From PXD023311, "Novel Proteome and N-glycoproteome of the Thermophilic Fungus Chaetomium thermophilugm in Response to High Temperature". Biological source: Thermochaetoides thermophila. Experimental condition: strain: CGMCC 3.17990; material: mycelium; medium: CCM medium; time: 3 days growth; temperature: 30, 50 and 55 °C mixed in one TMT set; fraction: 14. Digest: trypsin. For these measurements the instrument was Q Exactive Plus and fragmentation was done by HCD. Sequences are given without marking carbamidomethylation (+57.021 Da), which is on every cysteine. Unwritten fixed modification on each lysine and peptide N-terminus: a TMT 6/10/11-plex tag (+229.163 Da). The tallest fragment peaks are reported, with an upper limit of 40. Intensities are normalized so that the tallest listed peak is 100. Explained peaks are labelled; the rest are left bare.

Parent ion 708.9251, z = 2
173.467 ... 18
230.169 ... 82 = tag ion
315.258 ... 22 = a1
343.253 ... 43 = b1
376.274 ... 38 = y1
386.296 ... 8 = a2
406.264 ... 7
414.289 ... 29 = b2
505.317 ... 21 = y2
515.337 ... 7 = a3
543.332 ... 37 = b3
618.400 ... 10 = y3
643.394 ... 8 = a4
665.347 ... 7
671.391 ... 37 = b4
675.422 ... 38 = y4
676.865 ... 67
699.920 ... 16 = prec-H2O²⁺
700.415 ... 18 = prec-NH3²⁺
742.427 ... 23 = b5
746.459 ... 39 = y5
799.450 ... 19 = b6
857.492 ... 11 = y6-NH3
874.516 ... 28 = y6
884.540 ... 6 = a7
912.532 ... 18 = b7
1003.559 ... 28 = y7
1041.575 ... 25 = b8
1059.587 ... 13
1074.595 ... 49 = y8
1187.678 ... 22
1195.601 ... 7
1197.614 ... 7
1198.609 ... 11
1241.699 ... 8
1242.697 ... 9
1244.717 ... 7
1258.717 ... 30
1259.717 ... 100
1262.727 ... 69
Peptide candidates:
#1 LAEQAGLEK	0.99
Modifications: only the fixed ones | Monoisotopic mass: 1415.8390 Da | Matched intensity: 63% | Protein's organism: Chaetomium thermophilum | Precursor neutral mass: 1415.836 Da | Order not fixed by the main ion series: none